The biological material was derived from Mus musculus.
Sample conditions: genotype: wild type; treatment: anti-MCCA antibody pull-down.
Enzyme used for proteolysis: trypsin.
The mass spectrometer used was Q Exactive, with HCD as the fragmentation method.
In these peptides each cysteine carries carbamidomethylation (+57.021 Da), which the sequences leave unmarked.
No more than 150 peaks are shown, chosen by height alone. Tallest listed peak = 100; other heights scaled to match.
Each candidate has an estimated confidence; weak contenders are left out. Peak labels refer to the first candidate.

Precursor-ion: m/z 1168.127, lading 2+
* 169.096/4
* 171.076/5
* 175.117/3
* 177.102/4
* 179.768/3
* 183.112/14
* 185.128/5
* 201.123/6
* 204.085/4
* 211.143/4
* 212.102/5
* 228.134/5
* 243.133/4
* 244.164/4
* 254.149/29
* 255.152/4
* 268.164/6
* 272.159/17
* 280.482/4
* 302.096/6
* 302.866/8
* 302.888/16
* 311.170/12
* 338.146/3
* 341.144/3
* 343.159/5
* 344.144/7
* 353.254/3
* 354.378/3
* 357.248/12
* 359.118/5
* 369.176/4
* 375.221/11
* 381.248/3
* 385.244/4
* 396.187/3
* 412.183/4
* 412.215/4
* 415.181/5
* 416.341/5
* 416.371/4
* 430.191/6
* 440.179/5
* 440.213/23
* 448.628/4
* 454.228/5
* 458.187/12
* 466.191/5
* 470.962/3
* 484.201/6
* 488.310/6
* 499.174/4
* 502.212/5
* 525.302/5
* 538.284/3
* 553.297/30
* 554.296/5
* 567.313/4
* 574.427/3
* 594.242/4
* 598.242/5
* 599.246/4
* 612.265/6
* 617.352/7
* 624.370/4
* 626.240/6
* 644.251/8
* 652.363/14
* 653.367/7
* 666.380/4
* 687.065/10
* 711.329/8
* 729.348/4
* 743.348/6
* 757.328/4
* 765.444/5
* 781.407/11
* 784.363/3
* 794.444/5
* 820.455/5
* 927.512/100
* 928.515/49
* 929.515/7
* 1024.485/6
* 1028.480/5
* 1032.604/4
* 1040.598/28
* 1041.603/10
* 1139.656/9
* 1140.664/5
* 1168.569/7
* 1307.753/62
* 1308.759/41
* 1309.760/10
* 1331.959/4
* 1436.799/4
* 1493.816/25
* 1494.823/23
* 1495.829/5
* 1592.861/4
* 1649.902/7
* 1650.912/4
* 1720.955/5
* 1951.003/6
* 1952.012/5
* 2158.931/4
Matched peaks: y3 (375.221), y4 (488.310), y5 (617.352), y8 (927.512), y9 (1040.598), y10 (1139.656), y12 (1307.753), y13 (1436.799), y14 (1493.816), y15 (1592.861), y16 (1649.902), y17 (1720.955), y19 (1951.003), b2 (201.123), b3 (272.159), b4 (385.244), b8 (743.348), b11 (1028.480), b2-H2O (183.112), b3-H2O (254.149), a3 (244.164), a4 (357.248), int(PA) (169.096), int(AI) (185.128), int(IP) (211.143), int(PN) (212.102), int(AGV) (228.134), int(EI) (243.133), int(PAV) (268.164), int(N(deam)DA) (302.096), int(PNV) (311.170), int(NVE) (343.159), int(IN(deam)D) (344.144), int(N(deam)DAG) (359.118), int(PAVI) (381.248), int(AIN(deam)D) (415.181), int(PNVE) (440.213), int(PNVEI) (553.297), int(PNVEIV) (652.363), b3-H2O M+1 (255.152), int(PNVEI) M+1 (554.296), int(PNVEIV) M+1 (653.367), y8 M+1 (928.515), y8 M+2 (929.515), y9 M+1 (1041.603), y10 M+1 (1140.664), y12 M+1 (1308.759), y12 M+2 (1309.760), y14 M+1 (1494.823), y14 M+2 (1495.829), y16 M+1 (1650.912), y19 M+1 (1952.012)
Peptide candidates:
#1 ISAIN(deam)DAGVGEPAVIPNVEIVEK (strong)
Modifications: deamidation on N5
Molecular formula: C103H171N25O36
Calculated monoisotopic mass: 2334.2319 Da
Explained intensity: 71%
Bonds covered: 15 of 22
Protein match: Titin (Ttn, A2ASS6)
Residues: 22537-22559
Taxon: Mus musculus
Precursor neutral mass: 2334.239 Da